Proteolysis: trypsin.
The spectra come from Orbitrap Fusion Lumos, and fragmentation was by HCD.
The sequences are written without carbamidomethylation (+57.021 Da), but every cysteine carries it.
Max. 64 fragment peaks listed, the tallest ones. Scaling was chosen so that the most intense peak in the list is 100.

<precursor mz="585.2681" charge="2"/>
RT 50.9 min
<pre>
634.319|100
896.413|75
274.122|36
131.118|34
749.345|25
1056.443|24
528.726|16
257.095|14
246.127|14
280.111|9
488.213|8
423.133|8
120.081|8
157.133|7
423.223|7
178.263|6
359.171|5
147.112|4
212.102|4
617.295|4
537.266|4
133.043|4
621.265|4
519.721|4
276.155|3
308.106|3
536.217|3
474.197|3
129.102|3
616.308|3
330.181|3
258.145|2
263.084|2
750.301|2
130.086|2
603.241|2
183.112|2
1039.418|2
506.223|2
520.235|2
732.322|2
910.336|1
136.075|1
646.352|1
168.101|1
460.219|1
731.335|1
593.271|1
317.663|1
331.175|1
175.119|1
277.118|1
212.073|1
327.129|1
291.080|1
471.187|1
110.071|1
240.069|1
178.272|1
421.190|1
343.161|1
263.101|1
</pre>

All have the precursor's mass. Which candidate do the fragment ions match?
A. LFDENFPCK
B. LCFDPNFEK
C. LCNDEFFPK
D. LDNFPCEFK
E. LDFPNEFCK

It is B, LCFDPNFEK.

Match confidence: confident
Peak assignments: 147.112 = y1, 276.155 = y2, 423.223 = y3, 537.266 = y4, 634.319 = y5, 317.663 = y5^2, 749.345 = y6, 896.413 = y7, 1056.443 = y8, 528.726 = y8^2, 274.122 = b2, 421.190 = b3, 536.217 = b4, 129.102 = y1-H2O, 130.086 = y1-NH3, 258.145 = y2-H2O, 520.235 = y4-NH3, 616.308 = y5-H2O, 617.295 = y5-NH3, 731.335 = y6-H2O, 732.322 = y6-NH3, 1039.418 = y8-NH3, 519.721 = y8-H2O^2, 246.127 = a2, 212.102 = internal PN, 263.101 = internal FD, 277.118 = internal FE, 280.111 = internal CF-CO, 308.106 = internal CF, 327.129 = internal DPN, 359.171 = internal PNF, 423.133 = internal CFD, 474.197 = internal FDPN, 488.213 = internal PNFE, 120.081 = imm. F, 133.043 = imm. C(cam)